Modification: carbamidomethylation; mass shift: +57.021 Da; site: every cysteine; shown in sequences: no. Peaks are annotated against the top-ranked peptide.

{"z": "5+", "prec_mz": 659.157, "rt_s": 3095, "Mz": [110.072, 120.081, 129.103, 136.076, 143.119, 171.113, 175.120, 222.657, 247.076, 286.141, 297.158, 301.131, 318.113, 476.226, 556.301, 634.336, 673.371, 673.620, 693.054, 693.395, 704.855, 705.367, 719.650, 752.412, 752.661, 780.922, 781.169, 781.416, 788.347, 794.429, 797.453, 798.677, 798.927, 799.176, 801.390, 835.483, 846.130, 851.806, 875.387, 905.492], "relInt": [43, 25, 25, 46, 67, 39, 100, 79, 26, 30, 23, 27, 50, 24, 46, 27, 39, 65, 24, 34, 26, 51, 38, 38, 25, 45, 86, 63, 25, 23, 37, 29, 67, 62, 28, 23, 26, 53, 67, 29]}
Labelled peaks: 110.07 Imm-H, 136.08 Imm-Y, 143.12 a2, 171.11 b2, 175.12 y1, 222.66 y3^2+, 286.14 b3, 318.11 internal ADM, 693.05 y16^3+, 693.40 y16^3+ isotope, 797.45 y19^3+, 851.81 y20^3+
Proposed peptides:
  VADMALHYANKYNIMLVRLNSKWDLRR picked at isotope +1 (90%)
Modified residues: none; Intensity explained: 36%; From protein: T-complex protein 1 subunit theta (CCT8, P50990); Organism: Homo sapiens; Measured neutral mass: 3290.749 Da (M+1 peak); Order taken from the database: V1-A2, M4-H7, A9-K11, Y12-D24, L25-R26

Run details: organism=Homo sapiens. For digestion, trypsin was used. Ion dissociation was performed by HCD.